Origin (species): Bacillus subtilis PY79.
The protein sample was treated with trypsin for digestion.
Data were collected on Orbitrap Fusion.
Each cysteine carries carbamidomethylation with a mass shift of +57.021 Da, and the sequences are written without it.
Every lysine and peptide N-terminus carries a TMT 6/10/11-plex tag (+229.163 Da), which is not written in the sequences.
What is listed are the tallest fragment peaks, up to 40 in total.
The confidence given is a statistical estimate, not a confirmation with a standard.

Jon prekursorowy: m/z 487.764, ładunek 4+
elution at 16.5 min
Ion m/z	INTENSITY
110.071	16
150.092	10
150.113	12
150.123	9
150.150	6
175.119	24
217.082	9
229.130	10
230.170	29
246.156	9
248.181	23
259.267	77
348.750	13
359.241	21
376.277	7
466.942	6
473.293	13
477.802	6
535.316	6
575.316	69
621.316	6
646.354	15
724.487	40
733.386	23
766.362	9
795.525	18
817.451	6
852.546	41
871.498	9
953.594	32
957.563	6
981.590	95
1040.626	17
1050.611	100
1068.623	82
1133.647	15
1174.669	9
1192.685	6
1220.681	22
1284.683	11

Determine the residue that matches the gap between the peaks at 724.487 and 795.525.
The distance between the peaks is 71.038, which fits the residue mass of alanine (A), 71.037.

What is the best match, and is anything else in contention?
{"KHAGESM[Oxidation]SASEIAR": "very high"}

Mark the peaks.
1050.611 b(6)-H2O, 981.590 b(5), 1068.623 b(6), 575.316 y(5), 852.546 b(4), 724.487 b(2), 953.594 a(5), 230.170 tag ion, 175.119 y(1), 733.386 y(7), 359.241 y(3), 795.525 b(3), 1040.626 a(6), 110.071 H immonium, 646.354 y(6), 1284.683 b(8)-H2O, 229.130 y(2)-NH3, 246.156 y(2), 217.082 internal ES

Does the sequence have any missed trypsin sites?
1 missed, following K1.

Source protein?
ATP-dependent protease subunit ClpQ (clpQ, P39070), residues 145 to 158.

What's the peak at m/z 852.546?
m/z 852.546: b(4), the first 4 residues (KHAG), charge 1+.